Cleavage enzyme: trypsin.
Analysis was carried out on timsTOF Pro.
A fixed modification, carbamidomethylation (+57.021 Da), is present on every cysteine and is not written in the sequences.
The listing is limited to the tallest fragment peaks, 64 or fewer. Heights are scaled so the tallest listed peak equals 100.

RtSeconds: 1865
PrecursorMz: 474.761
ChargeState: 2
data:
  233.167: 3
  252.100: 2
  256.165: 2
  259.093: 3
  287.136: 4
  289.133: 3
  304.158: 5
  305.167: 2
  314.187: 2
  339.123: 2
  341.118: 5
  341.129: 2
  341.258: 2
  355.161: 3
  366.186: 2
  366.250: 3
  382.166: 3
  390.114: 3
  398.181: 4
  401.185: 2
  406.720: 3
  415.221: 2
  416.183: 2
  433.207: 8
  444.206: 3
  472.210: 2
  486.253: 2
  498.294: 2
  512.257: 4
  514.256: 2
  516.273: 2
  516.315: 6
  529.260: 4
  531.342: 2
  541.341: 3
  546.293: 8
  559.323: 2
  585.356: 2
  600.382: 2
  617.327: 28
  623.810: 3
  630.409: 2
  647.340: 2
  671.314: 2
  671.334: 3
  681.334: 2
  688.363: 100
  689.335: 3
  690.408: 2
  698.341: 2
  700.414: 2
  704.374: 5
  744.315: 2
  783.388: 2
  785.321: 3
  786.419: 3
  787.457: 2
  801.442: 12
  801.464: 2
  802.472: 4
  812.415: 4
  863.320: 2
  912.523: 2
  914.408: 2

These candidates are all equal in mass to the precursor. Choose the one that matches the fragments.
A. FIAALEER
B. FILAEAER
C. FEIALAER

Answer: A

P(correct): 0.99
Fragment annotation: 688.363 [y6] | 617.327 [y5] | 801.442 [y7] | 433.207 [y3] | 546.293 [y4] | 516.315 [b5] | 304.158 [y2] | 287.136 [y2-NH3] | 529.260 [y4-NH3] | 233.167 [a2] | 259.093 [EE internal] | 671.334 [y6-NH3] | 314.187 [b3-H2O] | 256.165 [IAA internal] | 416.183 [y3-NH3]